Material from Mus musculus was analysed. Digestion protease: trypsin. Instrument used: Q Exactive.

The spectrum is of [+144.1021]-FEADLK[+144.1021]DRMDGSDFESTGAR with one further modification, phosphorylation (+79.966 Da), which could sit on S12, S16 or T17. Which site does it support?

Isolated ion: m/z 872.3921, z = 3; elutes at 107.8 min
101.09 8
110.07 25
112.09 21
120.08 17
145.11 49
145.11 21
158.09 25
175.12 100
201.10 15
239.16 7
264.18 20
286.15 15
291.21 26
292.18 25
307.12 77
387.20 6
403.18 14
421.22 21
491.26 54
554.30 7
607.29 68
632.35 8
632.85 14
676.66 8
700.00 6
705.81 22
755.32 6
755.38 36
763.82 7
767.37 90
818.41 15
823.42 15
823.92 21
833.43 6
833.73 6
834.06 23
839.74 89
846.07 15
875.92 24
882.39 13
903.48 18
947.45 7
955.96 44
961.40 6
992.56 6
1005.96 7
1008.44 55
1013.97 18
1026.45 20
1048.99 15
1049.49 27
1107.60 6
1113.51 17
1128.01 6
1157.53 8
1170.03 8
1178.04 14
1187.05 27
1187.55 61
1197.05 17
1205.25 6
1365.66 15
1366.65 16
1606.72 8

Fits S12, not S16: y5 at 491.26, y7 at 767.37 and y8 at 882.39. y5 at 491.26, y7 at 767.37 and y8 at 882.39 can be explained by S12 but not by T17. So it is S12: [+144.1021]-FEADLK[+144.1021]DRMDGS[+79.9663]DFESTGAR.

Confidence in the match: near certain
Peak assignments: 175.12 y1 +R; 491.26 y5; 767.37 y7 +FE; 882.39 y8 +D; 292.18 b1 +[+144.1021]-F; 421.22 b2 +E; 607.29 b4 +AD; 992.56 b6 +LK[+144.1021]; 1107.60 b7 +D; 554.30 b7^2; 632.35 b8^2 +R; 755.38 b10^2 +MD; 158.09 y1-NH3; 286.15 y3-NH3; 387.20 y4-NH3; 1008.44 y10-H3PO4; 705.81 y13-H3PO4^2; 955.96 y16-H3PO4^2; 1048.99 y18-H3PO4^2; 1113.51 y19-H3PO4^2; 818.41 b12-H3PO4^2; 875.92 b13-H3PO4^2; 1013.97 b15-H3PO4^2; 264.18 a1; 839.74 p-H3PO4^3; 403.18 int. DRM; 112.09 imm. R-NH3; 120.08 imm. F; 145.11 tag ion; 1049.49 y18-H3PO4^2 M+1